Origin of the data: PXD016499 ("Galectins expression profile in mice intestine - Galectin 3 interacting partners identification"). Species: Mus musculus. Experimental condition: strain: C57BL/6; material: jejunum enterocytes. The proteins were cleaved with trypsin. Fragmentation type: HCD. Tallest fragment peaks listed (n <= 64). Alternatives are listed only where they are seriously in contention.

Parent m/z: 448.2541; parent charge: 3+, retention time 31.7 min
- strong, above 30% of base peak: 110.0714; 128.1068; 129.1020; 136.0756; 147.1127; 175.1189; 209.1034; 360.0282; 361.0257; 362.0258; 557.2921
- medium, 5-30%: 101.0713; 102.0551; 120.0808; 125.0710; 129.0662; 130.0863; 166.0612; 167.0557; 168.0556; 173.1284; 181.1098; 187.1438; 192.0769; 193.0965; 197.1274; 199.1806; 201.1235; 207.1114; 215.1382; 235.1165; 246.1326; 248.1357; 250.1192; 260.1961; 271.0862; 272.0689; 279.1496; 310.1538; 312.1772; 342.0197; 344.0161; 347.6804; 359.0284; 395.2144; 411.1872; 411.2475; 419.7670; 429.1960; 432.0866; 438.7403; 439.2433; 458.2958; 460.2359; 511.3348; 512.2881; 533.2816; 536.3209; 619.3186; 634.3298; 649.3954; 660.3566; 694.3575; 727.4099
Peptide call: AHTLILHPPSEK
Estimated confidence: very high
Runners-up: none
PTMs: none
Molecular formula: C61H99N17O17
Precursor mass error: -0.0 ppm
Matched intensity: 32%
Bond coverage: 7 of 11
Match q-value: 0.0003
Observed mass: 1341.740 Da
Order not fixed by the main ion series: A1-H2, P9-E11
Peak labels:
imm H 110.0714
y1-H2O 129.1020
y5 557.2921
y1 147.1127
b2 209.1034
y1-NH3 130.0863
y5++ 279.1496
y4 460.2359
y7-H2O++ 395.2144
a2 181.1098
b3 310.1538
imm E 102.0551
b5 536.3209
y6++ 347.6804
int. PPSE 411.1872
b6 649.3954
y6 694.3575